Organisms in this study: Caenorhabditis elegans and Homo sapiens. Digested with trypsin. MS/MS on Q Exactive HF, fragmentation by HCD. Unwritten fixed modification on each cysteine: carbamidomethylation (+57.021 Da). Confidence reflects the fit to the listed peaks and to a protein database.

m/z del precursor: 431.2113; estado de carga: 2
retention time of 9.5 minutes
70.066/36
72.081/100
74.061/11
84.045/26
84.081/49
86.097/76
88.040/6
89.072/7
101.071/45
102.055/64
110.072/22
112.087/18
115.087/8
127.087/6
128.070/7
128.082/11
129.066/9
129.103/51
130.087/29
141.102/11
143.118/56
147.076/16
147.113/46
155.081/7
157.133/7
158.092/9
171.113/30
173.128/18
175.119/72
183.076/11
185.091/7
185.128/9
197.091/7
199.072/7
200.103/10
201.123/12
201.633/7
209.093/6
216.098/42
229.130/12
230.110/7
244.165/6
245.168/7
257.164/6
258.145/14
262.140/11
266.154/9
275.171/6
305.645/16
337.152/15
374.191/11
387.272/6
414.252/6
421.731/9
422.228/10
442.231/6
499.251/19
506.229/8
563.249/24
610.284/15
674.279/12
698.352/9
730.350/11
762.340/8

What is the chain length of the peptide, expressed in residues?
Peptide length = 8 residues.

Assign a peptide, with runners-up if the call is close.
VAQGPM(ox)DK (prob. 85%) or VAQGP(ox)MDK (prob. 10%)
The peaks do not settle the modification site.

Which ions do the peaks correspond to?
70.066 imm. P, 72.081 imm. V, 84.045 imm. Q-NH3, 84.081 imm. K-NH3, 88.040 imm. D, 101.071 imm. Q, 129.103 y1-H2O, 130.087 y1-NH3, 143.118 a2, 147.113 y1, 171.113 b2, 262.140 y2, 337.152 y6-H2O^2, 442.231 y4-CH4SO, 499.251 y5-CH4SO, 506.229 y4, 563.249 y5, 674.279 y6-NH3, 762.340 y7